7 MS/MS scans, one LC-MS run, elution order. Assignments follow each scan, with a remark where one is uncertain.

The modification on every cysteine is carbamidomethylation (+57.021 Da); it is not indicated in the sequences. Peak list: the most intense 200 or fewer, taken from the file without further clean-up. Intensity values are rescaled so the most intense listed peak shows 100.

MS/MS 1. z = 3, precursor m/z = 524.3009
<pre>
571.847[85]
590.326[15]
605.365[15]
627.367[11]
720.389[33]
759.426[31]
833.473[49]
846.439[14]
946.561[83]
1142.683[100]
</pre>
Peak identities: 1142.68 -> y11, 571.85 -> y11++, 946.56 -> y9, 833.47 -> y8, 720.39 -> y7, 605.37 -> y6, 627.37 -> y12-NH3++
Sequences that fit: {"SVGGQPVLIDSVKGSK": "90%"}
Monoisotopic mass: 1569.8726 Da | Share of listed intensity explained: 86% | Cleavages seen: 5 of 15

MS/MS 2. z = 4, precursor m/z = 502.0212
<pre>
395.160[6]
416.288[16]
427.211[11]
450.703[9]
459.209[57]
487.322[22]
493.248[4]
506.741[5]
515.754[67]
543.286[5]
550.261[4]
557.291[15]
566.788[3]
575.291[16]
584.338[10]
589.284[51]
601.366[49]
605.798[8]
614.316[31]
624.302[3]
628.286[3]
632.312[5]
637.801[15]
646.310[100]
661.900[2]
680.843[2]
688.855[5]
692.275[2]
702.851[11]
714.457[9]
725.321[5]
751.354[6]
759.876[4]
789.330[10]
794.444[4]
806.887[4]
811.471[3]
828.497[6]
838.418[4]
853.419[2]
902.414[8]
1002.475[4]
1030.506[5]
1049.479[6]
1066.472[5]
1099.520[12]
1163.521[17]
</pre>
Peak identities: 646.31 -> b11++, 515.75 -> b9++, 459.21 -> b8++, 589.28 -> b10++, 601.37 -> y6, 487.32 -> y5, 416.29 -> y4, 637.80 -> b11-NH3++, 702.85 -> b12++, 584.34 -> y6-NH3, 714.46 -> y7, 450.70 -> b8-NH3++, 828.50 -> y8, 751.35 -> b13-NH3++, 1030.51 -> b9, 506.74 -> b9-H2O++, 759.88 -> b13++, 811.47 -> y8-NH3, 853.42 -> y15-NH3++
Sequences that fit: {"KPGM(ox)TRDDLFNINAGIVK": "90%"}
Monoisotopic mass: 2004.0462 Da | Share of listed intensity explained: 69% | Cleavages seen: 7 of 17

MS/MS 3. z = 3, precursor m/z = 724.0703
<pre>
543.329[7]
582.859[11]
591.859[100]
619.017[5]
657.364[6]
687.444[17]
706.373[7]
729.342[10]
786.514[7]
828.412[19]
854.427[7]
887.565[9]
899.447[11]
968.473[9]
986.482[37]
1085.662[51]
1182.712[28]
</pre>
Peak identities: 591.86 -> y10++, 1085.66 -> y9, 1182.71 -> y10, 582.86 -> y10-H2O++, 543.33 -> y9++
Sequences that fit: {"(ac)-FINFSLHSPQRANKLISR": "60%", "none of these": "40%"}

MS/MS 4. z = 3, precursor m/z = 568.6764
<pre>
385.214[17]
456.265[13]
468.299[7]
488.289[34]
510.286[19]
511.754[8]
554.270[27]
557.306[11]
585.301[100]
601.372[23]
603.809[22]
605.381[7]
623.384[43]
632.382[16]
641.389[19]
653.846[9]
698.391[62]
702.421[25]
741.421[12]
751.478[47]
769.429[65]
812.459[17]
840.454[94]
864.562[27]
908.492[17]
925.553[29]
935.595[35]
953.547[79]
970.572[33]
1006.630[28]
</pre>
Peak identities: 585.30 -> b5, 840.45 -> b8, 953.55 -> b9, 769.43 -> b7, 698.39 -> b6, 751.48 -> y6, 623.38 -> y5, 935.60 -> y8, 925.55 -> a9, 1006.63 -> y9, 864.56 -> y7, 510.29 -> y4, 641.39 -> b12++, 385.21 -> b3, 632.38 -> b12-H2O++, 456.27 -> b4, 557.31 -> a5, 605.38 -> y5-H2O, 468.30 -> y8++
Sequences that fit: {"RVEAEIAALKISYLK": "99%"}
Monoisotopic mass: 1702.9982 Da | Share of listed intensity explained: 76% | Cleavages seen: 10 of 14

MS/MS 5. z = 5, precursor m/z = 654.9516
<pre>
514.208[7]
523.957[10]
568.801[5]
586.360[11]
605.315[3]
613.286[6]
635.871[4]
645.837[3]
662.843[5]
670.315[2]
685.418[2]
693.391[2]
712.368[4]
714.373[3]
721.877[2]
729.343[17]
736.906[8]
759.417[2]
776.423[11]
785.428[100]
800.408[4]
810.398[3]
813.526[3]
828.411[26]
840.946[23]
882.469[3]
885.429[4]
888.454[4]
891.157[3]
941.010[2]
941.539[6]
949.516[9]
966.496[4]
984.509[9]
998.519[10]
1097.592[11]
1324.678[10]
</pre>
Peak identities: 785.43 -> y15++, 828.41 -> b8, 840.95 -> y16-NH3++, 729.34 -> b7, 776.42 -> y15-H2O++, 1097.59 -> b11, 586.36 -> y5, 998.52 -> b10, 523.96 -> y15+++, 949.52 -> y18++, 736.91 -> y14++, 613.29 -> internal-PETGEV, 635.87 -> y12++, 810.40 -> b8-H2O, 813.53 -> y7, 891.16 -> y25+++, 685.42 -> y6, 693.39 -> y13++, 941.01 -> y18-NH3++, 721.88 -> b14-H2O++
Sequences that fit: {"SKPETGEVIGVFESLQPSDTDLGAKVPKDVK": "90%"}
Monoisotopic mass: 3269.7031 Da | Share of listed intensity explained: 77% | Cleavages seen: 13 of 30

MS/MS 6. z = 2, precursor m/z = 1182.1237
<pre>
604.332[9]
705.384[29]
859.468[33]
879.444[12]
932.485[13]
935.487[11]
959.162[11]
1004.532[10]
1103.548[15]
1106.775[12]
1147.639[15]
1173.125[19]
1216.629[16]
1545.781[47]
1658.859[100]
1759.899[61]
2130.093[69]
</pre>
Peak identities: 1658.86 -> b16, 2130.09 -> b20, 1759.90 -> b17, 1545.78 -> b15, 859.47 -> y15++, 705.38 -> y6, 1173.13 -> p-H2O++, 1216.63 -> b12, 1103.55 -> b11, 1147.64 -> y10, 935.49 -> b18-H2O++, 604.33 -> y5
Sequences that fit: {"GLSVSSDTRAEISELITQLESK": "90%"}
Monoisotopic mass: 2362.2227 Da | Share of listed intensity explained: 88% | Cleavages seen: 7 of 21

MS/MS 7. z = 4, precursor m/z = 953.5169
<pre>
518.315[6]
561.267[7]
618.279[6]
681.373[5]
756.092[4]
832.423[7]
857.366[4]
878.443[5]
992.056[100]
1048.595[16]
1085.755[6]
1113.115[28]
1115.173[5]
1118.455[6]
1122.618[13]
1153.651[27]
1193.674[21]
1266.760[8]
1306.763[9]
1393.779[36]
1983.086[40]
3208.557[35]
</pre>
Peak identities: 992.06 -> y17++, 1983.09 -> y17, 1113.12 -> y19++, 1048.60 -> y18++, 1266.76 -> y11, 832.42 -> b8, 561.27 -> b5, 618.28 -> internal-PEYVE
Sequences that fit: {"FEQGVIGTPQLTDSIEIPEYVEVLGQKIDLNPIR": "60%", "none of these": "40%"}

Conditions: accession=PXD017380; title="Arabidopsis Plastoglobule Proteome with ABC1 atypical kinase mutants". Sample origin: Arabidopsis thaliana. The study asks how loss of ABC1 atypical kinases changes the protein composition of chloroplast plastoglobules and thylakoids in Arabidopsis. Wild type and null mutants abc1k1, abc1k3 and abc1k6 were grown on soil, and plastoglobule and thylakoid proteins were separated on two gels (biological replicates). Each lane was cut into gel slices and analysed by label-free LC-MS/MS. Conditions of this sample: strain: Col-0; time: 2.5 weeks growth; medium: soil, 16 hour photoperiod. Digestion of the proteins employed trypsin. Which instrument? Q Exactive.